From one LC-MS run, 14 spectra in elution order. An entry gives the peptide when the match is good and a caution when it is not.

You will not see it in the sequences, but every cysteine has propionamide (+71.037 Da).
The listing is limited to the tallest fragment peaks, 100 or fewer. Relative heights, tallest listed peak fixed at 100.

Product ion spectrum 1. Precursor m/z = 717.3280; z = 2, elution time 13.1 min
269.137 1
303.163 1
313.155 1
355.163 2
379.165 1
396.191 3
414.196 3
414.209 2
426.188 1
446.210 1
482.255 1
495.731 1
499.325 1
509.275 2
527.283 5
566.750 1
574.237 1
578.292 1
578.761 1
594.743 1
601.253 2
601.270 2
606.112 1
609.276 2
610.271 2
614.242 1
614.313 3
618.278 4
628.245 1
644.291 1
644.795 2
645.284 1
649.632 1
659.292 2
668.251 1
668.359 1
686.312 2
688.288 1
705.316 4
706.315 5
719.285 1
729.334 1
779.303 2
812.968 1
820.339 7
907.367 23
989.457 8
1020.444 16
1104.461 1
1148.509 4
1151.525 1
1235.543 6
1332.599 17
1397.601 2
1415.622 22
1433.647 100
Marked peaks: {"y5": 705.316, "y6": 820.339, "y7": 907.367, "y8": 1020.444, "y9": 1148.509, "y10": 1235.543, "y10²⁺": 618.278, "y11": 1332.599, "b4": 414.196, "b5": 527.283, "b6": 614.313, "b7": 729.334, "b11²⁺": 644.291, "y4-NH3": 574.237, "y5-NH3": 688.288, "y10-H2O²⁺": 609.276, "b4-H2O": 396.191, "b5-H2O": 509.275, "parent": 1433.647}
Best hit: TPSQLSDNNCRQ
Confidence in the match: 0.99
Runners-up: none close
Species: Homo sapiens
Observed mass: 1432.641 Da

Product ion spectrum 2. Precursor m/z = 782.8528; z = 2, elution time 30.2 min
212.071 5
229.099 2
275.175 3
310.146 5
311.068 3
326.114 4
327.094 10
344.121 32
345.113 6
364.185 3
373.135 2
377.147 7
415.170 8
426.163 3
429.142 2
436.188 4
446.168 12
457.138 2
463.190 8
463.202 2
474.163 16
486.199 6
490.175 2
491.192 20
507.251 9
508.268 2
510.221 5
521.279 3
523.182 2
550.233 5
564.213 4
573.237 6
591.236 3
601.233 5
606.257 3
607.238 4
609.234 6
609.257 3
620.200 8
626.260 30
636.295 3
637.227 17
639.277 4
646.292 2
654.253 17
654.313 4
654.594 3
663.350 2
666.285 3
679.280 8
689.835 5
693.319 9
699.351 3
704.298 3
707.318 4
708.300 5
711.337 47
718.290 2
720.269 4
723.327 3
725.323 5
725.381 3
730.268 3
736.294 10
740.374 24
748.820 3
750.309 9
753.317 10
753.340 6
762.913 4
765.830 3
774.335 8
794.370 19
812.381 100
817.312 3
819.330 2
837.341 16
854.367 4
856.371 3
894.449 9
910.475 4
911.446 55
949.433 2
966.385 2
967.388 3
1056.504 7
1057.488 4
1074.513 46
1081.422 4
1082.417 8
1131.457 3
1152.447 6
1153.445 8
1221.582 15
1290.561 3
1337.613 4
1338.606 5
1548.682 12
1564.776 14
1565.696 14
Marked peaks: {"y3": 275.175, "y6": 654.313, "y7": 711.337, "y8": 812.381, "y9": 911.446, "y10": 1074.513, "y11": 1221.582, "b3": 344.121, "b4": 491.192, "b5": 654.253, "b6": 753.317, "b7": 854.367, "y5-H2O": 507.251, "y6-H2O": 636.295, "y7-H2O": 693.319, "y8-H2O": 794.370, "y10-H2O": 1056.504, "y10-NH3": 1057.488, "b3-H2O": 326.114, "b3-NH3": 327.094, "b4-NH3": 474.163, "b5-NH3": 637.227, "b6-NH3": 736.294, "b7-NH3": 837.341, "a5": 626.260, "a6": 725.323, "parent-NH3²⁺": 774.335, "internal-YVT": 364.185, "internal-NDF": 377.147}
Best hit: NNDFYVTGESYAGK
Confidence in the match: 0.99
Runners-up: none close
Species: Homo sapiens
Observed mass: 1563.691 Da

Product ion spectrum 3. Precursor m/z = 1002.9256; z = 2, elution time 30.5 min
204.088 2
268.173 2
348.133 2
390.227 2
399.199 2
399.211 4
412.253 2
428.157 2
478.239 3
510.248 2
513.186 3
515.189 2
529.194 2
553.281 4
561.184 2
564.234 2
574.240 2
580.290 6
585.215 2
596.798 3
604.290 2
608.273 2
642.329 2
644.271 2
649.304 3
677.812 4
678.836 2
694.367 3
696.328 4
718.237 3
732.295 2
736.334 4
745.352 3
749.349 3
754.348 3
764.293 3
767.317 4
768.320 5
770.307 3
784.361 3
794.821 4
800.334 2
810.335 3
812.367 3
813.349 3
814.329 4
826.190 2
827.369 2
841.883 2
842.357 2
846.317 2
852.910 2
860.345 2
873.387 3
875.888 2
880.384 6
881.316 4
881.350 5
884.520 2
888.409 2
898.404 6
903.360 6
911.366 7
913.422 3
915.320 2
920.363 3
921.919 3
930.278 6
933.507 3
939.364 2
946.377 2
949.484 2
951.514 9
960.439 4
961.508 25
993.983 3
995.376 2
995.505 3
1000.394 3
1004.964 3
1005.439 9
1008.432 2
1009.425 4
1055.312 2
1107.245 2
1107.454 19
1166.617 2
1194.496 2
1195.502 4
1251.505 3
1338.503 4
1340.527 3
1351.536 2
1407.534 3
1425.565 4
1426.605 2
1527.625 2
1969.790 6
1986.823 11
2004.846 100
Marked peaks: {"y7": 767.317, "y9": 881.350, "y11": 1107.454, "y12": 1194.496, "y13": 1251.505, "y15": 1425.565, "y16²⁺": 794.821, "y17²⁺": 860.345, "y19²⁺": 946.377, "b5": 580.290, "b7": 754.348, "b9": 898.404, "b16": 1527.625, "y15-H2O": 1407.534, "b4-H2O": 399.211, "b6-H2O": 649.304, "b7-H2O": 736.334, "b9-H2O": 880.384, "parent": 2004.846}
Best hit: LATMYSSGSPEGGSDSSESR
Confidence in the match: 0.99
Runners-up: none close
Species: Homo sapiens
Observed mass: 2003.837 Da

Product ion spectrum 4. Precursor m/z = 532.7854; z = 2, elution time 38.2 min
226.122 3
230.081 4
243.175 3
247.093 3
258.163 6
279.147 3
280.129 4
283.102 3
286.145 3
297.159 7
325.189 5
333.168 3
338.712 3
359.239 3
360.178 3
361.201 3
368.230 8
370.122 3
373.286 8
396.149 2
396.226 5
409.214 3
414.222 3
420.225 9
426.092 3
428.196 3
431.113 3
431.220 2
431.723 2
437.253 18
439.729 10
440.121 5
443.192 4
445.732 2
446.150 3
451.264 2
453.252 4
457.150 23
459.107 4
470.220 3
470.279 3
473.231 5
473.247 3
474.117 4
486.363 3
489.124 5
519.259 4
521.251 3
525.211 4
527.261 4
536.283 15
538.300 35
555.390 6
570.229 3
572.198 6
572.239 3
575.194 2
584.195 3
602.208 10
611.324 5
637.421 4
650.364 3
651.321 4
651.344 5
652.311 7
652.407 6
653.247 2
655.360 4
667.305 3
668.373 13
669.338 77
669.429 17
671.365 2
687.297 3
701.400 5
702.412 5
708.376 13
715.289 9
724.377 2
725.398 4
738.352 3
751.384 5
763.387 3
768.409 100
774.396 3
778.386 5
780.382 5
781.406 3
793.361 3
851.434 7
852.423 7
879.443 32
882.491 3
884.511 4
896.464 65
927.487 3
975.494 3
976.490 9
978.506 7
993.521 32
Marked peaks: {"y3": 437.253, "y4": 538.300, "y5": 669.338, "y6": 768.409, "y7": 896.464, "y8": 993.521, "b3": 297.159, "b4": 396.226, "b5": 527.261, "y3-NH3": 420.225, "y5-H2O": 651.321, "y5-NH3": 652.311, "y6-NH3": 751.384, "y7-NH3": 879.443, "y7-H2O²⁺": 439.729, "y8-H2O": 975.494, "y8-NH3": 976.490, "b3-H2O": 279.147, "b3-NH3": 280.129, "a4": 368.230, "internal-PQ": 226.122, "internal-PQV": 325.189}
Best hit: APQVMTYVR
Confidence in the match: 0.99
Runners-up: none close
Species: Homo sapiens
Observed mass: 1063.556 Da

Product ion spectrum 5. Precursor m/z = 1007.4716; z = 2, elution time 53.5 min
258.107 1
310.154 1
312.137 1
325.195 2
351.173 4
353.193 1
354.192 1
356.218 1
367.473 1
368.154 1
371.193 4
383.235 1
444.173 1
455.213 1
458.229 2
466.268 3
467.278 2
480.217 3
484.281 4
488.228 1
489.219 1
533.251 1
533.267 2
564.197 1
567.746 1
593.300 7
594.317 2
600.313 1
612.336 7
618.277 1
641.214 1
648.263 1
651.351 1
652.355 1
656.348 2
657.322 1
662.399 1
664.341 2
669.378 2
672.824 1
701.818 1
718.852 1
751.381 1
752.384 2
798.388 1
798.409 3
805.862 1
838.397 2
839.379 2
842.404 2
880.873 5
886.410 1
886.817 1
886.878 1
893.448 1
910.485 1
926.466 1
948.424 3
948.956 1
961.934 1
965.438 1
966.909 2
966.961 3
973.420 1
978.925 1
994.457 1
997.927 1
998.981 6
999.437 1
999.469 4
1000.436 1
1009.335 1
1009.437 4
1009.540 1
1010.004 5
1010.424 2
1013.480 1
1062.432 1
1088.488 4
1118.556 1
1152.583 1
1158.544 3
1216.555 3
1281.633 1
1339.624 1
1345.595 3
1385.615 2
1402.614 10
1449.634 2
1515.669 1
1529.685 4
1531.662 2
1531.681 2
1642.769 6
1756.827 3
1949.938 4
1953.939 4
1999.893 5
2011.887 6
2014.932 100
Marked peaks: {"y3": 351.173, "y4": 480.217, "y5": 593.300, "y6": 664.341, "y8": 838.397, "y10": 1088.488, "y11": 1216.555, "y12": 1345.595, "y13": 1402.614, "y13²⁺": 701.818, "y16": 1756.827, "b2": 258.107, "b3": 371.193, "b4": 484.281, "b5": 612.336, "b7": 798.409, "b8": 926.466, "b9": 1013.480, "y13-NH3": 1385.615, "b4-H2O": 466.268, "b5-H2O": 594.317, "b6-H2O": 651.351, "b10-H2O": 1158.544, "parent-NH3²⁺": 998.981}
Best hit: EQILQGEQSYSSALEGM(+15.99)K
Confidence in the match: 0.99
Runners-up: none close
Species: Homo sapiens
Observed mass: 2012.929 Da

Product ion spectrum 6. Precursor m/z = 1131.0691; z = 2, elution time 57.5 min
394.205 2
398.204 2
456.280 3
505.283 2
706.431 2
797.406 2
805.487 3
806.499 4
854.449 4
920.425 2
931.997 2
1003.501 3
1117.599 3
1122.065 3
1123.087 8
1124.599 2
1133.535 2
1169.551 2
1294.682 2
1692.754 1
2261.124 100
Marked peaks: {"y4": 505.283, "y15": 1692.754, "b4": 456.280, "b6": 706.431, "b7": 805.487, "b12": 1294.682, "parent-H2O²⁺": 1122.065, "parent": 2261.124}
Best hit: TLQIIHVSEADSGNYQCIAK
Confidence in the match: 0.90
Runners-up: none close
Species: Homo sapiens
Observed mass: 2260.124 Da

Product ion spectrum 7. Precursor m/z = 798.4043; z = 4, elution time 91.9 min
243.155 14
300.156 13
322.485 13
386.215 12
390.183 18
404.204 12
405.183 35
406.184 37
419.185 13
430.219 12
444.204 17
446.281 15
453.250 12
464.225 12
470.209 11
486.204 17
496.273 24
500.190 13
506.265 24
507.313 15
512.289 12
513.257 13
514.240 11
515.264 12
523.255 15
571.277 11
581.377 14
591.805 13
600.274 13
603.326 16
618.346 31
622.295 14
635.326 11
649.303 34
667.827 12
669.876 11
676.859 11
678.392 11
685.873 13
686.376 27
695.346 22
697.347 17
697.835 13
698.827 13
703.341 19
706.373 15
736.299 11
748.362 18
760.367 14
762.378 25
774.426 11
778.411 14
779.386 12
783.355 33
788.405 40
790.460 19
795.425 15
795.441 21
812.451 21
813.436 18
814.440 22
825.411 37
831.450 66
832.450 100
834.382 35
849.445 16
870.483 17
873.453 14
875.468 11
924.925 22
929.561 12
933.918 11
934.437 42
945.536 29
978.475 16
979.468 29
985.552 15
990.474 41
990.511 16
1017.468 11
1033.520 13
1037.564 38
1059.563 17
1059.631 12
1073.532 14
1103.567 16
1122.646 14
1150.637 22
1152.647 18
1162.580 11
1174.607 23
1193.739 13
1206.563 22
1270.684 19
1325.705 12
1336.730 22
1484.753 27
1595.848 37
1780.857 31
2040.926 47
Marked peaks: {"y3": 419.185, "y9": 978.475, "y11": 1206.563, "y13²⁺": 667.827, "y15²⁺": 783.355, "y19": 2040.926, "b5": 571.277, "b7": 812.451, "b10": 1037.564, "b11": 1150.637, "b13²⁺": 706.373, "b15²⁺": 813.436, "y10-H2O": 1073.532, "y18-H2O²⁺": 924.925, "b7-NH3": 795.425, "b13-H2O²⁺": 697.347}
Best hit: VLEDNKLPGAICSLTCGGADIGTAMAKDER
Confidence in the match: 0.90
Runners-up: none close
Species: Homo sapiens
Observed mass: 3189.588 Da

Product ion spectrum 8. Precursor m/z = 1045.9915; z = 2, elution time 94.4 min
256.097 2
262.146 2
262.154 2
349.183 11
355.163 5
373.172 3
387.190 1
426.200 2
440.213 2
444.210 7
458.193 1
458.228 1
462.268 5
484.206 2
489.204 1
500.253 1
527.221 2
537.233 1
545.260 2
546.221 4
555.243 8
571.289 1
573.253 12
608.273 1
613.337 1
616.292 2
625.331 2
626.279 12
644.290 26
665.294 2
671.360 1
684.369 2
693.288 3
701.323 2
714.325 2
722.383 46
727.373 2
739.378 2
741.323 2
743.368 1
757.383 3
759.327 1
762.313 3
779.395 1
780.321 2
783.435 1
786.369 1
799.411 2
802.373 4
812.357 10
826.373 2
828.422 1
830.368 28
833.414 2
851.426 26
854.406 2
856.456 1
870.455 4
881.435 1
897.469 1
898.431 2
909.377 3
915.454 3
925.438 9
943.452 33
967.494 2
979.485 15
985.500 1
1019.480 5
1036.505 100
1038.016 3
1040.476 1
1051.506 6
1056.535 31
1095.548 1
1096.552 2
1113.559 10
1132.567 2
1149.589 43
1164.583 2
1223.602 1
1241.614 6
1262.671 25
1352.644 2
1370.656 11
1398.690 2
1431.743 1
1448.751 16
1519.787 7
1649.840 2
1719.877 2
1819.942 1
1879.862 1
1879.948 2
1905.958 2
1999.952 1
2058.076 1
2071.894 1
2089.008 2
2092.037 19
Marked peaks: {"y7": 779.395, "y10": 1051.506, "y11": 1164.583, "y13": 1398.690, "b4": 489.204, "b5": 546.221, "b6": 693.288, "b7": 780.321, "b9": 1040.476, "b7-H2O": 762.313, "b8-H2O": 909.377, "a6": 665.294}
Best hit: (-17.03)-QVYDGFSFIGNTGPYEVSK
Confidence in the match: 0.90
Runners-up: none close
Species: Homo sapiens
Observed mass: 2089.968 Da

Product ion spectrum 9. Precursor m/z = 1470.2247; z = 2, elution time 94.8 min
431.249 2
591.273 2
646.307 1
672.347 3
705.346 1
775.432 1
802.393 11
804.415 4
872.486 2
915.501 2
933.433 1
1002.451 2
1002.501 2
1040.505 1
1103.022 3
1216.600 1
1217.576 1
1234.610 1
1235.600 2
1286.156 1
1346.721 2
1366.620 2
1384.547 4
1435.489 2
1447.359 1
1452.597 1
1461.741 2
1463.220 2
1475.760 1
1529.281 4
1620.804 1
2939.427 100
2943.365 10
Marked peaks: {"y7": 705.346, "y8": 802.393, "y10": 1002.501, "b8": 933.433, "b11": 1234.610, "b6-NH3": 672.347, "b9-H2O": 1002.451, "b11-H2O": 1216.600, "b11-NH3": 1217.576, "parent": 2939.427}
Best hit: LNLSNFEDSTLSTATTLESIPSSTGEPK
Confidence in the match: 0.60
Runners-up: none close
Observed mass: 2938.435 Da

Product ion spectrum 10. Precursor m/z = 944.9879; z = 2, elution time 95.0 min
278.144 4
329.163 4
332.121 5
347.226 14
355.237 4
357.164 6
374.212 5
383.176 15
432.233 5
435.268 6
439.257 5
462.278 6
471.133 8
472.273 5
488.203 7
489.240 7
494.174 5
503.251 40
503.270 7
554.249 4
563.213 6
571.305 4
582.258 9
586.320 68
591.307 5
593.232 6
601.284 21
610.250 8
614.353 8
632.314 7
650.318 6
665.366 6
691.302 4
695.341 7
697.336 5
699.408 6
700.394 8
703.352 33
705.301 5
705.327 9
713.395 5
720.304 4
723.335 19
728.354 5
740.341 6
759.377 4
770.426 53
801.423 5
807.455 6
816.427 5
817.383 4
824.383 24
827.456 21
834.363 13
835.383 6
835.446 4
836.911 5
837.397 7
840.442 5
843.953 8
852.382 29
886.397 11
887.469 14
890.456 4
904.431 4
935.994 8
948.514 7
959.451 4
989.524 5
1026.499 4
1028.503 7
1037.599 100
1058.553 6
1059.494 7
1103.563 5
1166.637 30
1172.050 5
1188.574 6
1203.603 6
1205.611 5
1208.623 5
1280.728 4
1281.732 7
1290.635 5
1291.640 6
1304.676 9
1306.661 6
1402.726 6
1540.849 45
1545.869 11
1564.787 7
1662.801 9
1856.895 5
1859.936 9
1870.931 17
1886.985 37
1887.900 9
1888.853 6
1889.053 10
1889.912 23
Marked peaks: {"y5": 586.320, "y6": 699.408, "y7": 770.426, "y8": 827.456, "y10": 1037.599, "y11": 1166.637, "y15²⁺": 843.953, "y16²⁺": 887.469, "b5": 610.250, "b6": 723.335, "b7": 852.382, "y13-NH3²⁺": 713.395, "y15-NH3²⁺": 835.446, "b3-H2O": 332.121, "b6-H2O": 705.327, "b7-H2O": 834.363, "a5": 582.258, "a6": 695.341, "a7": 824.383, "parent-H2O²⁺": 935.994, "internal-PYLE": 503.251}
Best hit: DSFPYLEPLGAIPDVQK
Confidence in the match: 0.99
Runners-up: none close
Species: Homo sapiens
Observed mass: 1887.961 Da

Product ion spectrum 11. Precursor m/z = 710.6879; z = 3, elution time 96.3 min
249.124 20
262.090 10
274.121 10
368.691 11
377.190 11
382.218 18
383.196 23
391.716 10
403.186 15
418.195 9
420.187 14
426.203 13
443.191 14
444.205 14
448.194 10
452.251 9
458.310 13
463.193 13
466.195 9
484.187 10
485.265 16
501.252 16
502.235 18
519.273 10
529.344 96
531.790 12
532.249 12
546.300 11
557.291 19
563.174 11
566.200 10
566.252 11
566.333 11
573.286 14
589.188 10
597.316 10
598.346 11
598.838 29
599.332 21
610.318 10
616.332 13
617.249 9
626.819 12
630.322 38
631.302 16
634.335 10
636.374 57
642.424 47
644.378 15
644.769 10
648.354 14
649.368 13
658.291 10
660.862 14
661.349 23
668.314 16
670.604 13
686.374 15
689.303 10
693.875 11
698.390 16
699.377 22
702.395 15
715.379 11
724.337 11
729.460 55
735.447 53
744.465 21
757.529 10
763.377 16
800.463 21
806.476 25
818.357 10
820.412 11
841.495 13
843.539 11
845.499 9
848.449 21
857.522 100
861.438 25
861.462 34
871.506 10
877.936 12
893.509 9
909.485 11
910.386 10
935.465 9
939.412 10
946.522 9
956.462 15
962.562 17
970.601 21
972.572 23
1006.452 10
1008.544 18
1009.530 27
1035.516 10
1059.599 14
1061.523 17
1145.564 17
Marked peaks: {"y4": 452.251, "y6": 636.374, "y7": 735.447, "y8": 806.476, "y9": 893.509, "y10": 1008.544, "y17²⁺": 877.936, "b5-H2O": 532.249, "b6-H2O": 631.302, "a2": 249.124}
Best hit: FEVSSVADCLDSAVALAAYK
Confidence in the match: 0.90
Runners-up: none close
Species: Homo sapiens
Observed mass: 2129.042 Da

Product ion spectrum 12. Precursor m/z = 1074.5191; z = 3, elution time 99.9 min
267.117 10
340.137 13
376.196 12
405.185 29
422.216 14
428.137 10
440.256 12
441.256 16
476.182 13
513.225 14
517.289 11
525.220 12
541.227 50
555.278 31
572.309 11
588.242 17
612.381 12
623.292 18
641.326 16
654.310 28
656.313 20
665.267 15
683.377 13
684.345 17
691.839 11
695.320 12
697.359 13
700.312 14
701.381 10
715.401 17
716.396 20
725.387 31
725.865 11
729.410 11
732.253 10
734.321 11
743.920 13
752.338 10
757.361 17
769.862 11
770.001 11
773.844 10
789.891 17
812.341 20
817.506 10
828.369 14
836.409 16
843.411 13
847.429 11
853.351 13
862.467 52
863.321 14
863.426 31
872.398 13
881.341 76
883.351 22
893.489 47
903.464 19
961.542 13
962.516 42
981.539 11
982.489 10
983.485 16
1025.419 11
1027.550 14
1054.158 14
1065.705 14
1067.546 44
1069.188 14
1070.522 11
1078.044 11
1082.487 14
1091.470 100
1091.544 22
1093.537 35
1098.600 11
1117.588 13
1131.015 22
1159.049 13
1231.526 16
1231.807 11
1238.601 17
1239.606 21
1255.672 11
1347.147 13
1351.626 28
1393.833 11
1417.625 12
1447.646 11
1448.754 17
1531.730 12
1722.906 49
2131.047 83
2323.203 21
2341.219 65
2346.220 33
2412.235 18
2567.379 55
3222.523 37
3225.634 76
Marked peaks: {"y7": 863.426, "y8": 962.516, "y9": 1091.544, "y10": 1238.601, "y12": 1448.754, "y21": 2341.219, "y22": 2412.235, "b8": 881.341, "b10": 1091.470, "b14": 1417.625, "b20": 2131.047, "y3-NH3": 405.185, "y9-CH4SO": 1027.550, "y21-H2O": 2323.203, "b8-H2O": 863.321, "a2": 267.117, "internal-QEAM(+15.99)": 476.182, "internal-PAGTLD": 555.278, "y10 isotope": 1239.606}
Best hit: MYPTDDSAPLPAGTLDQPLFEVIQEAM(+15.99)QK
Confidence in the match: 0.90
Runners-up: none close
Species: Homo sapiens
Observed mass: 3220.535 Da

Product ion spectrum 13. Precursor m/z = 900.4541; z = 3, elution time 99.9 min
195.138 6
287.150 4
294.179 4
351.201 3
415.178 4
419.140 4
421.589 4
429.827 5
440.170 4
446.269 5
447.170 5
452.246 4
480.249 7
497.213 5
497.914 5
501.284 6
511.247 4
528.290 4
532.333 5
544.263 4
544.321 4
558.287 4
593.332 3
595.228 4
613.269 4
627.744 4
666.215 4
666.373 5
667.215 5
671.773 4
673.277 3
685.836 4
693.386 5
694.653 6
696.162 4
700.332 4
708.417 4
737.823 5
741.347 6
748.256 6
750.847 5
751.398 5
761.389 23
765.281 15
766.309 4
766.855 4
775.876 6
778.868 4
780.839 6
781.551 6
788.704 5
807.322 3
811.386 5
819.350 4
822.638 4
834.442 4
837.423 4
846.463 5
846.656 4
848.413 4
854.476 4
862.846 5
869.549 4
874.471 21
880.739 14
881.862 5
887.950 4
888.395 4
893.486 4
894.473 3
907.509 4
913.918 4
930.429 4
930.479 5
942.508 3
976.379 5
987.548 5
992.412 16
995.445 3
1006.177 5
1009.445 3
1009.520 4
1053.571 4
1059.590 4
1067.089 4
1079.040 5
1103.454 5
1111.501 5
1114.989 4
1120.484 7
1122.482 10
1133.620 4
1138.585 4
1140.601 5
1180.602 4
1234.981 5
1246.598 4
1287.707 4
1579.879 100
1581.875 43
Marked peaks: {"y7": 761.389, "y8": 874.471, "y9": 987.548, "y13²⁺": 693.386, "y15": 1579.879, "y16²⁺": 854.476, "b5": 666.215, "b6": 765.281, "b8": 992.412, "b9": 1120.484, "b6-NH3": 748.256, "b9-NH3": 1103.454, "internal-PPV": 294.179, "internal-PPVG": 351.201, "internal-PPVGEL": 593.332}
Best hit: DDCFNVNIQPPVGELLLPVAMSEK
Confidence in the match: 0.90
Runners-up: none close
Species: Homo sapiens
Observed mass: 2698.340 Da

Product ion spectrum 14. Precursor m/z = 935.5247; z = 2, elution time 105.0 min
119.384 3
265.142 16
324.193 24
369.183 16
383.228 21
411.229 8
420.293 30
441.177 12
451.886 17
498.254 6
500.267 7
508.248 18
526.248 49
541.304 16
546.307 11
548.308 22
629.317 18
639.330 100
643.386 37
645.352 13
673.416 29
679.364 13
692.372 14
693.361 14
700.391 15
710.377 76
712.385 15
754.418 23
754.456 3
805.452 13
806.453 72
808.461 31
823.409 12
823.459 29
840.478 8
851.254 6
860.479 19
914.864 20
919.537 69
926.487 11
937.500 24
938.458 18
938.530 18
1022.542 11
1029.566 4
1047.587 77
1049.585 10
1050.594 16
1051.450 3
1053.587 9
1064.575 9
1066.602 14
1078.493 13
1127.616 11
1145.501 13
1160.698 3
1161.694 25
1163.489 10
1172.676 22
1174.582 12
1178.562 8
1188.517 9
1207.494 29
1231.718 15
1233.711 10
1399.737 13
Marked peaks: {"y5": 643.386, "y6": 806.453, "y7": 919.537, "y8": 1047.587, "y9": 1160.698, "y10": 1231.718, "b3": 324.193, "b4": 411.229, "b5": 526.248, "b6": 639.330, "b7": 710.377, "b8": 823.459, "b5-H2O": 508.248, "b7-H2O": 692.372, "b8-H2O": 805.452, "a4": 383.228, "a5": 498.254}
Best hit: (-17.03)-QVLSDLAIQIYQQLVR
Confidence in the match: 0.99
Runners-up: none close
Species: Homo sapiens
Observed mass: 1869.035 Da

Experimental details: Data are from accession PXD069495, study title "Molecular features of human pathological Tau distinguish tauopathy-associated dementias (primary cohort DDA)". This one is from Homo sapiens. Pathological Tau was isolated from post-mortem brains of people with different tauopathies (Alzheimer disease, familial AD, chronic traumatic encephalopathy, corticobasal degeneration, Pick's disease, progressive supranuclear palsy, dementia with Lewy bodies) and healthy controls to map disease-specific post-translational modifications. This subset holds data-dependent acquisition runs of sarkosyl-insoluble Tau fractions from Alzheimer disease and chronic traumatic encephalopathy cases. Experimental condition: material: cerebral cortex; clinical group: Alzheimer disease; extract: sarkosyl-insoluble fraction. The proteins were cleaved with trypsin. The data come from timsTOF Pro.